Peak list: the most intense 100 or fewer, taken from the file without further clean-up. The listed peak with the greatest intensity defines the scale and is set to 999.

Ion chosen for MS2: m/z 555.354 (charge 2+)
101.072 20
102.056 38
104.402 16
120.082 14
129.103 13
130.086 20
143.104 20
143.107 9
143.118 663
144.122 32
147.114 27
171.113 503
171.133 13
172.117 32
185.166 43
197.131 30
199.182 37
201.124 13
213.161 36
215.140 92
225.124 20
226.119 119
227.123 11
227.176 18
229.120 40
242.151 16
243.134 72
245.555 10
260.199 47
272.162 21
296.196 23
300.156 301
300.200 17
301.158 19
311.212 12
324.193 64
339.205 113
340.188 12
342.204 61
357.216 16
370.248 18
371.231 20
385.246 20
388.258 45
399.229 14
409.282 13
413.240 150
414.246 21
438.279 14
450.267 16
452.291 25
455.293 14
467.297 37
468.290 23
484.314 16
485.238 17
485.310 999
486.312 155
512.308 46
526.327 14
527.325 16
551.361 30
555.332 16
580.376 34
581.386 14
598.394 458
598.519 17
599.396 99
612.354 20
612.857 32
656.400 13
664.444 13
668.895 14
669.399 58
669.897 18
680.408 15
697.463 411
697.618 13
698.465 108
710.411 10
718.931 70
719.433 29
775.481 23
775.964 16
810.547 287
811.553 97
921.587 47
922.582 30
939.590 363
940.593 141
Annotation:
- y1 +K, 147.11
- y2 +L, 260.20
- y3 +Q, 388.26
- y4 +P, 485.31
- y5 +L, 598.39
- y6 +V, 697.46
- y7 +L, 810.55
- y8 +E, 939.59
- b2 +AV, 171.11
- b3 +E, 300.16
- b4 +L, 413.24
- b5 +V, 512.31
- y1-H2O, 129.10
- y1-NH3, 130.09
- y3-H2O, 370.25
- y3-NH3, 371.23
- y4-H2O, 467.30
- y8-H2O, 921.59
- a2, 143.12
- a3, 272.16
- a4, 385.25
- a5, 484.31
- internal-LV-CO, 185.17
- internal-VE-CO, 201.12
- internal-LV, 213.16
- internal-EL-CO, 215.14
- internal-EL-H2O, 225.12
- internal-PQ, 226.12
- internal-VE, 229.12
- internal-QL, 242.15
- internal-EL, 243.13
- internal-VEL-H2O, 324.19
- internal-LPQ, 339.21
- internal-VEL, 342.20
- internal-LPQL, 452.29
- Imm-Q, 101.07
- Imm-E, 102.06
- a2 13C, 144.12
- b2 13C, 172.12
- internal-PQ 13C, 227.12
- b3 13C, 301.16
- b4 13C, 414.25
- y4 13C, 486.31
- y5 13C, 599.40
- y6 13C, 698.47
- y7 13C, 811.55
- y8-H2O 13C, 922.58
- y8 13C, 940.59
Top hit: AVELVLPQLK (prob. 0.99)
Modifications: none
Formula: C52H92N12O14
Calculated mass: 1108.6856 Da
Matched intensity: 88%
Bonds covered: 8 of 9
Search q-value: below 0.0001
Precursor neutral mass: 1108.693 Da
Stretches of unproven order: A1-V2

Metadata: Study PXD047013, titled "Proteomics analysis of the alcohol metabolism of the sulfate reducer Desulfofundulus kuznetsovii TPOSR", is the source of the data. In terms of species, the sample is from Desulfofundulus sp. TPOSR. Experimental condition: strain: TPOSR (DSM 110707); genome: GCF_011393055.1; material: cells; treatment: lactate (20 mM) as electron donor; time: mid-exponential phase. Protease: trypsin. The spectra come from Orbitrap Exploris 480, and fragmentation was by HCD.